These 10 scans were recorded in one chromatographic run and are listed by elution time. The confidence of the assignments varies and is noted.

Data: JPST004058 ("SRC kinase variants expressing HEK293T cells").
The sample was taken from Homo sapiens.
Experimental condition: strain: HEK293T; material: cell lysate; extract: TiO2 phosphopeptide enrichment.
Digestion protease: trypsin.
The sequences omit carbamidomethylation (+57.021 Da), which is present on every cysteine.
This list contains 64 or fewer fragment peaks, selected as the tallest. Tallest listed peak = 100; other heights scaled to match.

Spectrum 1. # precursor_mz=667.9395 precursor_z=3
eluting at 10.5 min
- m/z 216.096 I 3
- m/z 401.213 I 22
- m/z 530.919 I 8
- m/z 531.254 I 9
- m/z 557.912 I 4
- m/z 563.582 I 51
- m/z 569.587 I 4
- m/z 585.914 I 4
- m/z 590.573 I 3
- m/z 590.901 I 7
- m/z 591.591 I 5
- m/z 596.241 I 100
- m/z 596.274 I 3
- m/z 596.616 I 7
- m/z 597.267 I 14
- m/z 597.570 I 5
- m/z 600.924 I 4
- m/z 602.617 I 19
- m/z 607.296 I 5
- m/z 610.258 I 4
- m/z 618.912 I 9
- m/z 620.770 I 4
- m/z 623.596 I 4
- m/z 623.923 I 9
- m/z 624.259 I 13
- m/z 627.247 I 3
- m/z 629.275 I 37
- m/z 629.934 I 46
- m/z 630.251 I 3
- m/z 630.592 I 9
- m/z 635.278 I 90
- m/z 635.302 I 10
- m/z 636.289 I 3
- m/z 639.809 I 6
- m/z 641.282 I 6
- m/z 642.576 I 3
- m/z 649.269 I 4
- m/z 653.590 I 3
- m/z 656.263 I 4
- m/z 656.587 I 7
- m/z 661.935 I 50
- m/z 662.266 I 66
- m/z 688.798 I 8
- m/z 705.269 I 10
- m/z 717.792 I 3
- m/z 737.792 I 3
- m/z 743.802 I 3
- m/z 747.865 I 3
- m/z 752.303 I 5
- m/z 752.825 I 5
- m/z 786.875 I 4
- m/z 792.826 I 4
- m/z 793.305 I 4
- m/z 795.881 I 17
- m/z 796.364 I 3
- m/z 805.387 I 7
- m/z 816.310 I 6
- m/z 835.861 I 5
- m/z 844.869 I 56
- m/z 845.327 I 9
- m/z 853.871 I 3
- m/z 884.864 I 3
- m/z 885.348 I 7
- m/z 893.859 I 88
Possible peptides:
1) NTPSQHSHS[Phospho]IQHS[Phospho]PER [50%]
2) NTPSQHS[Phospho]HSIQHS[Phospho]PER [40%]
Same sequence; the site is what is uncertain.
Ion assignments, assuming the first: 216.096 is b2; 401.213 is y3; 596.241 is y14^3; 607.296 is y5-H3PO4; 635.278 is prec-H3PO4^3; 649.269 is b11^2; 661.935 is prec-H2O^3; 662.266 is prec-NH3^3; 688.798 is y11-H3PO4^2; 705.269 is y5; 717.792 is b12^2; 737.792 is y11^2; 752.303 is b13-H3PO4^2; 752.825 is y12-H3PO4^2; 793.305 is y12-NH3^2; 816.310 is y6-NH3; 844.869 is y14-H3PO4^2; 845.327 is y13^2; 884.864 is y14-H2O^2; 885.348 is y14-NH3^2; 893.859 is y14^2

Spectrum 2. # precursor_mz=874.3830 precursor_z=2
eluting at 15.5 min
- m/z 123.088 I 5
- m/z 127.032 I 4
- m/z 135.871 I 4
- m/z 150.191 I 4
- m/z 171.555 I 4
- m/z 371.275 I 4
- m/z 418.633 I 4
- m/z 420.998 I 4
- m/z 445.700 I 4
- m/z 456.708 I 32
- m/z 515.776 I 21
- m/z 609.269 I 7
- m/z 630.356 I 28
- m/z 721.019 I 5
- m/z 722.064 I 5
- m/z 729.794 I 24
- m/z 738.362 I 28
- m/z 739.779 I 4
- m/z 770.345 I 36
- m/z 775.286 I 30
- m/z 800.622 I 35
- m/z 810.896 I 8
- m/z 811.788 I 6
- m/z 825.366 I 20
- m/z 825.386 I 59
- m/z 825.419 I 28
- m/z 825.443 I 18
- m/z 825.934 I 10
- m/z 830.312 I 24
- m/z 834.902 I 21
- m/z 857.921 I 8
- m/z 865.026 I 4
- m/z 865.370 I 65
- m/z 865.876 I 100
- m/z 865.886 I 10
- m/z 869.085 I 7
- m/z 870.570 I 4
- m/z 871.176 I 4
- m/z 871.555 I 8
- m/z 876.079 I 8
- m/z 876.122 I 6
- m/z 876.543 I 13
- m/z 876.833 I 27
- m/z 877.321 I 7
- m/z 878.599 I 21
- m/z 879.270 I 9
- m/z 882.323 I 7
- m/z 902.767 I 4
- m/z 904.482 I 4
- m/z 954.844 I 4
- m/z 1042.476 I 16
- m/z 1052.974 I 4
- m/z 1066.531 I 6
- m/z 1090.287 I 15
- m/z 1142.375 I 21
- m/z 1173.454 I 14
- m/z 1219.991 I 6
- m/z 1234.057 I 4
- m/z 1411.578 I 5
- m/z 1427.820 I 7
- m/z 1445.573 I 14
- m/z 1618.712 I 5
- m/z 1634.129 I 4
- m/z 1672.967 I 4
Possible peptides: no reliable match

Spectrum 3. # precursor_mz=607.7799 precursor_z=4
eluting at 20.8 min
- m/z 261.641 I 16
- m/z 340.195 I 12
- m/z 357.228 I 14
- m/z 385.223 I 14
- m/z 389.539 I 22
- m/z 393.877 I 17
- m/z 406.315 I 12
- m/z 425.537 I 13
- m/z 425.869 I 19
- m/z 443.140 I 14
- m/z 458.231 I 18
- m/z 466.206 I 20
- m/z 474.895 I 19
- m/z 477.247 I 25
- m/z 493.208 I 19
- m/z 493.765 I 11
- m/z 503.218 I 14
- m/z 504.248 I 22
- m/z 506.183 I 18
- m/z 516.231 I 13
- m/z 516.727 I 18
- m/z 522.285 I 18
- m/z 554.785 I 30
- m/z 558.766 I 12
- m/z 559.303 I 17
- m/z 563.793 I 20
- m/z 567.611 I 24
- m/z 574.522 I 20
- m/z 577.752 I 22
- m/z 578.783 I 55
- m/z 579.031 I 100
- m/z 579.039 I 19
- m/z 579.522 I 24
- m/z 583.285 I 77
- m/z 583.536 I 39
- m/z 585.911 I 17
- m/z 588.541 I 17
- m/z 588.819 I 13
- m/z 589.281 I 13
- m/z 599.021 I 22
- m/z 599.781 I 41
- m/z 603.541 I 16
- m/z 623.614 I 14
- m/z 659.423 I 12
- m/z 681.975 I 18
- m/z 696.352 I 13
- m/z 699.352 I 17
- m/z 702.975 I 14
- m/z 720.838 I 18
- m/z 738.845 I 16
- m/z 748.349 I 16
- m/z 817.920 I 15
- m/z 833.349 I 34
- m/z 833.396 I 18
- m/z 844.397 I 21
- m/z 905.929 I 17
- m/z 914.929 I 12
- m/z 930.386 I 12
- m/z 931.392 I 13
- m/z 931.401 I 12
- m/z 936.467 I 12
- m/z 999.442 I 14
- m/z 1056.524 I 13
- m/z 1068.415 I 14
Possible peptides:
1) RVEHGSGLTRT[Phospho]PSSEEIS[Phospho]PTK [15%]
2) RVEHGS[Phospho]GLTRTPSSEEIS[Phospho]PTK [10%]
3) RVEHGSGLT[Phospho]RTPSSEEIS[Phospho]PTK [5%]
Same sequence; the site is what is uncertain.
Ion assignments, assuming the first: 261.641 is b4^2; 357.228 is a3; 385.223 is b3; 425.537 is b11^3; 425.869 is b11^3+i; 522.285 is b4; 577.752 is y10^2; 583.285 is prec-H3PO4^4; 583.536 is prec-H3PO4^4+i; 588.819 is b11-H3PO4^2; 681.975 is y18^3; 720.838 is b13-H2O^2; 1056.524 is y10-H3PO4

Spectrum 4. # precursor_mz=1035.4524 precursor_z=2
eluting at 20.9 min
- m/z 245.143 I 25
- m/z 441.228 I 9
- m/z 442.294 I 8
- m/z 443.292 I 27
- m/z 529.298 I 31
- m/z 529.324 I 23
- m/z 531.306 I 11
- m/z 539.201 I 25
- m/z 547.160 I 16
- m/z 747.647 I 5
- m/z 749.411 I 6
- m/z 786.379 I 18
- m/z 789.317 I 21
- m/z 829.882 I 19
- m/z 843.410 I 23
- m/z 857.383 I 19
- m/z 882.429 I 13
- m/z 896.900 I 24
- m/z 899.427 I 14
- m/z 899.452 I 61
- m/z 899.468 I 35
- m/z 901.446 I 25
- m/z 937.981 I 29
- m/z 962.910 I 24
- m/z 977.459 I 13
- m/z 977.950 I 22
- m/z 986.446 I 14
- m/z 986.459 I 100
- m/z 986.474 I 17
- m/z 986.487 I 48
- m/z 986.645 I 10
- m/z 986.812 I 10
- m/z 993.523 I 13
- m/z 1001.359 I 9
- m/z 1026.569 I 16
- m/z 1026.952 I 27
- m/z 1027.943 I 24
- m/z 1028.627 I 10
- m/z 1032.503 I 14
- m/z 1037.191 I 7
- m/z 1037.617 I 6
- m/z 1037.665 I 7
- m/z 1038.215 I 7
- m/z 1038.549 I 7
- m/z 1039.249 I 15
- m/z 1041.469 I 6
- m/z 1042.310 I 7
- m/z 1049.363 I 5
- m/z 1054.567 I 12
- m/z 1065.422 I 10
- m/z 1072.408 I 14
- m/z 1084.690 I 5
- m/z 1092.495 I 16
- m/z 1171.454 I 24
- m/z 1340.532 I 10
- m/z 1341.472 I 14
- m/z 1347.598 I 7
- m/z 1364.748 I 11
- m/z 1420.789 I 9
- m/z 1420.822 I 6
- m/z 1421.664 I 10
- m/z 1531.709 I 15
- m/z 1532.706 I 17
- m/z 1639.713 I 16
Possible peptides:
1) RS[Phospho]SQPS[Phospho]PTAVPASDSPPTK [40%]
2) RSS[Phospho]QPS[Phospho]PTAVPASDSPPTK [15%]
Same sequence; the site is what is uncertain.
Ion assignments, assuming the first: 441.228 is b4-H3PO4; 529.298 is y5; 539.201 is b4; 882.429 is y9-NH3; 899.452 is y9; 986.459 is prec-H3PO4^2; 1001.359 is b8; 1026.952 is prec-NH3^2; 1171.454 is b10; 1531.709 is y15; 1532.706 is y15+i

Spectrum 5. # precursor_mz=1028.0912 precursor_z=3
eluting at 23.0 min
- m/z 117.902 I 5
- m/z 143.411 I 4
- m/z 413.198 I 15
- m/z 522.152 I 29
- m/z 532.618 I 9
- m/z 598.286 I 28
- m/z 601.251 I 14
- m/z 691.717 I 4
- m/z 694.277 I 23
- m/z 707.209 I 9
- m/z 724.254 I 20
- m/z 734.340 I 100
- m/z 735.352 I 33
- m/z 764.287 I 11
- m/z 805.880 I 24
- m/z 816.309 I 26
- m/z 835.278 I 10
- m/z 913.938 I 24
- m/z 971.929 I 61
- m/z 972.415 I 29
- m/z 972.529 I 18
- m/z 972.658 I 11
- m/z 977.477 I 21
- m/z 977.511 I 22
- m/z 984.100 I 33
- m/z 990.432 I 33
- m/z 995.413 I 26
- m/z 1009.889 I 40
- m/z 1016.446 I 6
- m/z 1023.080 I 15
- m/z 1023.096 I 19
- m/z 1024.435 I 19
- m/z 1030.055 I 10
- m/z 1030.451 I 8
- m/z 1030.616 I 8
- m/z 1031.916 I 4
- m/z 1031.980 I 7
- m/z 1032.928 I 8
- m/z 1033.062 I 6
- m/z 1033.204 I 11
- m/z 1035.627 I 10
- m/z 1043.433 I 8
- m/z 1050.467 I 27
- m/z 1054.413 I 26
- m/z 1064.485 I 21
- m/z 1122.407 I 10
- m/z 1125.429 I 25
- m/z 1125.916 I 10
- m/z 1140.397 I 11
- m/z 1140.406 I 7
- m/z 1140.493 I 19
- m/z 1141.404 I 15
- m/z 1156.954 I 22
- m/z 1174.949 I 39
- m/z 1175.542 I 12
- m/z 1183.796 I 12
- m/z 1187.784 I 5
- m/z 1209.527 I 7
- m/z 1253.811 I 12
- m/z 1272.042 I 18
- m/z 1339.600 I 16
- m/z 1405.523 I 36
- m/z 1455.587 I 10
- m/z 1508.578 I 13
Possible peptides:
1) EDKS[Phospho]PSEESAPTTS[Phospho]PESVSGSVPSSGSSGR [55%]
2) EDKS[Phospho]PSEESAPTTSPES[Phospho]VSGSVPSSGSSGR [15%]
3) EDKS[Phospho]PSEESAPTT[Phospho]SPESVSGSVPSSGSSGR [10%]
Same sequence; the site is what is uncertain.
Ion assignments, assuming the first: 522.152 is b4-H2O; 724.254 is b6; 734.340 is y8; 835.278 is b7-H2O; 971.929 is y20^2; 977.477 is y11; 995.413 is prec-H3PO4^3; 1009.889 is b18^2; 1032.928 is b20-H3PO4^2; 1064.485 is y12; 1122.407 is b10-H2O; 1125.429 is b21^2; 1140.406 is b10; 1174.949 is b22^2; 1272.042 is y26^2; 1508.578 is b14-H3PO4

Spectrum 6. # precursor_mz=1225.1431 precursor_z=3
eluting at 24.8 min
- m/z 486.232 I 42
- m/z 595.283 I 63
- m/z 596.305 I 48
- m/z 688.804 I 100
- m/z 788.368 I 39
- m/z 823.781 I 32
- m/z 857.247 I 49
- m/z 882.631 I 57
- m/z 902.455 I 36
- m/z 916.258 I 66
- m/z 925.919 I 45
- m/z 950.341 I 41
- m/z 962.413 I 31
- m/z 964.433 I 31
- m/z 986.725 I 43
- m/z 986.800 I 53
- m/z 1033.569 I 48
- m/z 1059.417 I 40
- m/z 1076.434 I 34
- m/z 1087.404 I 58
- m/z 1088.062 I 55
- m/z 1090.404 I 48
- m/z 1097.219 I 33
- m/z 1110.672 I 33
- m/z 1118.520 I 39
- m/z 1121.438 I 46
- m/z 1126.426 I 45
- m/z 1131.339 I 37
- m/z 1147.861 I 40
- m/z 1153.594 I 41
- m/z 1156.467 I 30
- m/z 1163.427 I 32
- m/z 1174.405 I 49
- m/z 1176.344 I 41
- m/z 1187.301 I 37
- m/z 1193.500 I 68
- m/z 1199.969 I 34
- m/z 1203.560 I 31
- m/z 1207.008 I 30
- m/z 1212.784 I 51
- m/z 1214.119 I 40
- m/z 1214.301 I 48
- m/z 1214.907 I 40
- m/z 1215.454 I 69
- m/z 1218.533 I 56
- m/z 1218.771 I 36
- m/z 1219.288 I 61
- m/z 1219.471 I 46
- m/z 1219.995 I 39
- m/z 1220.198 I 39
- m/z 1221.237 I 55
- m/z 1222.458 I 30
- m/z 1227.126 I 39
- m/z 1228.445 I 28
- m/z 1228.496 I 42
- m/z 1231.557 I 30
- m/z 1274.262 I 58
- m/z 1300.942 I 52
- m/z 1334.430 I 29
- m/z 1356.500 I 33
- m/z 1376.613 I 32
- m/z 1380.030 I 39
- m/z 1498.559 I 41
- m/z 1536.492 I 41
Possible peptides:
1) KGNENQDES[Phospho]QTSASSCDET[Phospho]EIQISNQEEAER [10%]
2) KGNENQDESQTS[Phospho]ASSCDET[Phospho]EIQISNQEEAER [5%]
3) KGNENQDES[Phospho]QTSASS[Phospho]CDETEIQISNQEEAER [5%]
4) KGNENQDES[Phospho]QTS[Phospho]ASSCDETEIQISNQEEAER [5%]
Same sequence; the site is what is uncertain.
Ion assignments, assuming the first: 486.232 is y4-H2O; 962.413 is y8; 1059.417 is y17^2; 1163.427 is y29^3; 1203.560 is y10; 1219.471 is prec-NH3^3; 1356.500 is b23^2; 1380.030 is y23^2

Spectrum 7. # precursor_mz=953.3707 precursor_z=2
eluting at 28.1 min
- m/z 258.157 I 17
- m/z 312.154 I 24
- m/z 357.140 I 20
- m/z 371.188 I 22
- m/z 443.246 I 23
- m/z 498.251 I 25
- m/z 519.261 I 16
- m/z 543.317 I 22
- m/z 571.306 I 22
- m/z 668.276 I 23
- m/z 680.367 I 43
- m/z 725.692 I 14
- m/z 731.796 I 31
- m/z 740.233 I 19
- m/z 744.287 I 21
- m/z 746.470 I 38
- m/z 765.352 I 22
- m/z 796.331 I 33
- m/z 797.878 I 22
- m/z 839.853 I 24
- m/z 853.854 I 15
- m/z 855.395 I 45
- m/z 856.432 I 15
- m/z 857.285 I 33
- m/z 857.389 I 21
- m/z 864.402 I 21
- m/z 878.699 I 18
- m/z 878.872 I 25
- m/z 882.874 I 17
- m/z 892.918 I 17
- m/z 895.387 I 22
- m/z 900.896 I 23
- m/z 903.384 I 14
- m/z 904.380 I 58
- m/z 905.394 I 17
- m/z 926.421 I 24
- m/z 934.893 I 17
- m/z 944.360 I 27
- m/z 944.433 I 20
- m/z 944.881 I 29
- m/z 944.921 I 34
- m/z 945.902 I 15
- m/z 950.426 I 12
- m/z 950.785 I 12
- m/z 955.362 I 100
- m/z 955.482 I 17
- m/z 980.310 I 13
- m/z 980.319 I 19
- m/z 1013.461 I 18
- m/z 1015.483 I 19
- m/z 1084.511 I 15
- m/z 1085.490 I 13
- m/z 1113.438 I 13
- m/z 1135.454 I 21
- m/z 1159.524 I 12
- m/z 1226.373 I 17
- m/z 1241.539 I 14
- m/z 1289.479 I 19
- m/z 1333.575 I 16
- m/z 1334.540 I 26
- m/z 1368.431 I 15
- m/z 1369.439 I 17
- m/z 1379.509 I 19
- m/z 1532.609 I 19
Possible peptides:
1) TRTS[Phospho]S[Phospho]EASMDAAYLDK [30%]
2) TRT[Phospho]S[Phospho]SEASMDAAYLDK [20%]
3) TRT[Phospho]SS[Phospho]EASMDAAYLDK [20%]
4) T[Phospho]RTSS[Phospho]EASMDAAYLDK [5%]
Same sequence; the site is what is uncertain.
Ion assignments, assuming the first: 258.157 is b2; 680.367 is y6; 853.854 is y15-H3PO4^2; 904.380 is prec-H3PO4^2; 926.421 is y8; 944.360 is prec-H2O^2; 980.310 is b8; 1013.461 is y9; 1084.511 is y10; 1226.373 is b10; 1368.431 is b12; 1369.439 is b12+i

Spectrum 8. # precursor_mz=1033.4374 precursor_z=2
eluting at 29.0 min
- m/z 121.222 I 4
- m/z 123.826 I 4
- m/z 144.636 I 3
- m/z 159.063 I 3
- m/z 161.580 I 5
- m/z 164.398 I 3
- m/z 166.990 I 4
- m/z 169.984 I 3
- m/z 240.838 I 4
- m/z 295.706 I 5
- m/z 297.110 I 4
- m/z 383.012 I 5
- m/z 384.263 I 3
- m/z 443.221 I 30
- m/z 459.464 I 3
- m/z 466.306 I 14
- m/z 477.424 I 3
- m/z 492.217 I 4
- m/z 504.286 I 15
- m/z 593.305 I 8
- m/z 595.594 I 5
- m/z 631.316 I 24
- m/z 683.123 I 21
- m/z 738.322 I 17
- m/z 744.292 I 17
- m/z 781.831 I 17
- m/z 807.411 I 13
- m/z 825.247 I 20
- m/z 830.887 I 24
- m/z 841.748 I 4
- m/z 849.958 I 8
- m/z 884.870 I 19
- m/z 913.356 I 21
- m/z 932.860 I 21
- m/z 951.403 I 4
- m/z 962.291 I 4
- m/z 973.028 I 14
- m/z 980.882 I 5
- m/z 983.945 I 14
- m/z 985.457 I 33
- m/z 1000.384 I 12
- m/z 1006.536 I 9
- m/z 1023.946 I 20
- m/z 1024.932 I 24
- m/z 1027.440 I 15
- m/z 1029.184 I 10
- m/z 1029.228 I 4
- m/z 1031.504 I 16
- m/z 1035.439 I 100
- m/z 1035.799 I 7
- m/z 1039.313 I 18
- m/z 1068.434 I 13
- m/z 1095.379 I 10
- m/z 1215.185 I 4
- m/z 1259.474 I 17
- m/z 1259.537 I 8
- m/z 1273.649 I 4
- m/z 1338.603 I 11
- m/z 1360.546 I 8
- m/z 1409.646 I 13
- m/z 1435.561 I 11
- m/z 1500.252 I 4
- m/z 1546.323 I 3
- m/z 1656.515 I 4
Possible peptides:
1) AHSPMIAVGSDDSS[Phospho]PNAMAK [50%]
2) AHSPMIAVGSDDS[Phospho]SPNAMAK [5%]
Same sequence; the site is what is uncertain.
Ion assignments, assuming the first: 631.316 is y6; 807.411 is b8; 1000.384 is y9; 1024.932 is prec-NH3^2; 1259.474 is y12; 1435.561 is b14

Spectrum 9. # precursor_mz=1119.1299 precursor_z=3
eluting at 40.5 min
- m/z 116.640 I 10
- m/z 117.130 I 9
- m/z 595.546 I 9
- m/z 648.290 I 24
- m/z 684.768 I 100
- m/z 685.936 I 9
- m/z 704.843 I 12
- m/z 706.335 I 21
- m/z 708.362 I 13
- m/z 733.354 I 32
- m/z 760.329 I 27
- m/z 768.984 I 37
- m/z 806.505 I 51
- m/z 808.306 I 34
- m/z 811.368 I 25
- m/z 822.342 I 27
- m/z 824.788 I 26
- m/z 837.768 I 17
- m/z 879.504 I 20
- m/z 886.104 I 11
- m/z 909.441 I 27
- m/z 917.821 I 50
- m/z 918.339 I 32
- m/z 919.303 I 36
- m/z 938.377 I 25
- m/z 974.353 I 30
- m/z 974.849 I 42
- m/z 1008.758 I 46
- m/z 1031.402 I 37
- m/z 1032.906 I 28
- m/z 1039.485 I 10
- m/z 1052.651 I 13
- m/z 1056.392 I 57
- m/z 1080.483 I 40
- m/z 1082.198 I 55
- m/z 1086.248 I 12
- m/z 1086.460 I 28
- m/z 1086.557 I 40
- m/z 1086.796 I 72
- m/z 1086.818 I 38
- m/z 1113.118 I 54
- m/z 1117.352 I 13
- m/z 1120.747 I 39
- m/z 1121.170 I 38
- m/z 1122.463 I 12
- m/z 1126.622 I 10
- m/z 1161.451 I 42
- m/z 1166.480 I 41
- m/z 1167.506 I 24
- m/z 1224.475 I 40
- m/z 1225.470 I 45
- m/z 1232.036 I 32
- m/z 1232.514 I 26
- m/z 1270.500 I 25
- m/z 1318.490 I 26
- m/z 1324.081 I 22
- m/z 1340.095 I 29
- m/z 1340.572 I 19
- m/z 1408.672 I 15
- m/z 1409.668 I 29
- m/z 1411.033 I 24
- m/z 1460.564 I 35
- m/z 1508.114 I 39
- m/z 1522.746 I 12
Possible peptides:
1) DIDHETVVEEQIIGENSPPDY[Phospho]SEY[Phospho]MTGK [85%]
Ion assignments: 648.290 is b11^2; 704.843 is b12^2; 808.306 is y6; 824.788 is y13^2; 909.441 is b8; 917.821 is y15^2; 974.353 is y16^2; 974.849 is y16^2+i; 1086.460 is prec-H3PO4^3; 1086.796 is prec-H3PO4^3+i; 1113.118 is prec-H2O^3; 1167.506 is b10; 1408.672 is b12; 1460.564 is b24^2

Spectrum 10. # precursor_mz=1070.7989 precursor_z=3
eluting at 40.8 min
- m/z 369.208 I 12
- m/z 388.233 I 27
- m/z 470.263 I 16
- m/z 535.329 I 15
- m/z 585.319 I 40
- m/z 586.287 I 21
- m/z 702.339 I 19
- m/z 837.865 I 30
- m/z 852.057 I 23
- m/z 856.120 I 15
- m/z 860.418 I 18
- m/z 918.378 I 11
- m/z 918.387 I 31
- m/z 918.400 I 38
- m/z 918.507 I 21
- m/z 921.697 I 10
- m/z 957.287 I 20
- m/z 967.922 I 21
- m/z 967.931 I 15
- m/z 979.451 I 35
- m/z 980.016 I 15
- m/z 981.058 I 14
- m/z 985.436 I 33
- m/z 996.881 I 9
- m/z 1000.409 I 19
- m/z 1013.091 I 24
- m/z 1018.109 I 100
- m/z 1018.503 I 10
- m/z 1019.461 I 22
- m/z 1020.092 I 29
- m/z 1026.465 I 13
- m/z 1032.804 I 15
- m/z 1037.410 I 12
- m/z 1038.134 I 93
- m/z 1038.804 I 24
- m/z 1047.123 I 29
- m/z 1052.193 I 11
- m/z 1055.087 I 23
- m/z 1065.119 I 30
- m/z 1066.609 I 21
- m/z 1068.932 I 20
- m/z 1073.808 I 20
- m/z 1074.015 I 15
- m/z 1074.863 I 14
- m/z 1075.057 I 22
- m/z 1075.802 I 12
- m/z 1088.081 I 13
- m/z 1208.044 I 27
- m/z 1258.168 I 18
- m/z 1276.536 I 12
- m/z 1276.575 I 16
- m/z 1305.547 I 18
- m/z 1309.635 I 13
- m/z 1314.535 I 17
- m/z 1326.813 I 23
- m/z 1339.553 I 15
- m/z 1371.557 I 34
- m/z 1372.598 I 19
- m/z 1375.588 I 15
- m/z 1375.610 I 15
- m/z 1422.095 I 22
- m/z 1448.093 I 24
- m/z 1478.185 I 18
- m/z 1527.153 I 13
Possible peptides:
1) ASPITNDGEDEFVPSDGLDKDEYTFS[Phospho]PGK [25%]
2) ASPITNDGEDEFVPSDGLDKDEY[Phospho]TFSPGK [20%]
3) ASPITNDGEDEFVPS[Phospho]DGLDKDEYTFSPGK [10%]
4) ASPITNDGEDEFVPSDGLDKDEYT[Phospho]FSPGK [5%]
Same sequence; the site is what is uncertain.
Ion assignments, assuming the first: 369.208 is b4; 470.263 is b5; 918.387 is y16^2; 967.922 is y17^2; 1000.409 is b10; 1038.134 is prec-H3PO4^3; 1065.119 is prec-NH3^3; 1276.536 is b12; 1305.547 is y23-NH3^2; 1372.598 is y25-H3PO4^2; 1375.610 is b13